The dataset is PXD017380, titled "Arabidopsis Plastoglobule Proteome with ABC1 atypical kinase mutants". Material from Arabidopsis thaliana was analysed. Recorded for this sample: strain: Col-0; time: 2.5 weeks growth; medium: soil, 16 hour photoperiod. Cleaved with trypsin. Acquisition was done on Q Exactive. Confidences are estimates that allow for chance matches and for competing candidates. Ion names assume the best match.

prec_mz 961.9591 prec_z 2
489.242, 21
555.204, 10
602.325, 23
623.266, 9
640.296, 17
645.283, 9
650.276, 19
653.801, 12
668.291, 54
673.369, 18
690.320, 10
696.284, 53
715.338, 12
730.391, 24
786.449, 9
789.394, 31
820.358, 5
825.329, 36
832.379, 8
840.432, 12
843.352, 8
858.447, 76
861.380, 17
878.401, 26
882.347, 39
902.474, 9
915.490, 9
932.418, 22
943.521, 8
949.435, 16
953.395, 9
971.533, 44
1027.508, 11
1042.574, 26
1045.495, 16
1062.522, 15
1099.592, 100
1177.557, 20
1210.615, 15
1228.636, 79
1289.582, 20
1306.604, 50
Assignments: 861.380 (y8), 1045.495 (y10 +AL), 715.338 (b7), 878.401 (b8 +Y), 949.435 (b9 +A), 1062.522 (b10 +L), 1177.557 (b11 +D), 1306.604 (b12 +E), 1027.508 (y10-H2O), 932.418 (b9-NH3), 1289.582 (b12-NH3)
Top hit: ANISTNNYALDEVEEVAA (probable)
Modifications: none | Chemical formula: C81H127N21O33 | Monoisotopic mass: 1921.8905 Da | Precursor mass error: +6.8 ppm | Backbone bonds with an ion: 6 of 17 | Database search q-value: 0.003 | Residues whose order the peaks leave open: A1-N7, V13-A18